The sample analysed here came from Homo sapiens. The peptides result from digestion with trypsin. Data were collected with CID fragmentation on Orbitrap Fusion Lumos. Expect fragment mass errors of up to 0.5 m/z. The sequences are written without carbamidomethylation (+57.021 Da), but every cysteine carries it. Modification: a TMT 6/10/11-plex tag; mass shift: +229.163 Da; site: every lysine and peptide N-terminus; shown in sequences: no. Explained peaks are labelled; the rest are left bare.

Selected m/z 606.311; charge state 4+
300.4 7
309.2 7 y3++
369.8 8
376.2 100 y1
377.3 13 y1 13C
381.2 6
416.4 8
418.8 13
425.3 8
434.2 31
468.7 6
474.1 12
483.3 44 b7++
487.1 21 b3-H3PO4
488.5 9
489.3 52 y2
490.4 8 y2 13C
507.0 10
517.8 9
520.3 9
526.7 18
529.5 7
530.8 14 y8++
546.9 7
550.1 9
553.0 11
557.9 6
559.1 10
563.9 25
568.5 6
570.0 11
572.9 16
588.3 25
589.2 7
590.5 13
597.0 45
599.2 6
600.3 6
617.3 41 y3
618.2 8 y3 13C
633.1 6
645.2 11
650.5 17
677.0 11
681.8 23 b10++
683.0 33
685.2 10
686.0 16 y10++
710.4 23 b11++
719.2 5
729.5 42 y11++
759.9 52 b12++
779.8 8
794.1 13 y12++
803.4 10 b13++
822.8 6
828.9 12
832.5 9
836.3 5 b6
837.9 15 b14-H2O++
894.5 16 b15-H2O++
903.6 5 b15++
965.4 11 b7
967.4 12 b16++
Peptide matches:
1. SST[+79.9663]PPGESYFGVSSLQLK (55%)
2. SS[+79.9663]TPPGESYFGVSSLQLK (30%)
3. S[+79.9663]STPPGESYFGVSSLQLK (15%)
From protein: Serine/arginine repetitive matrix protein 2 (SRRM2, Q9UQ35)
Organism: Homo sapiens
Precursor neutral mass: 2421.215 Da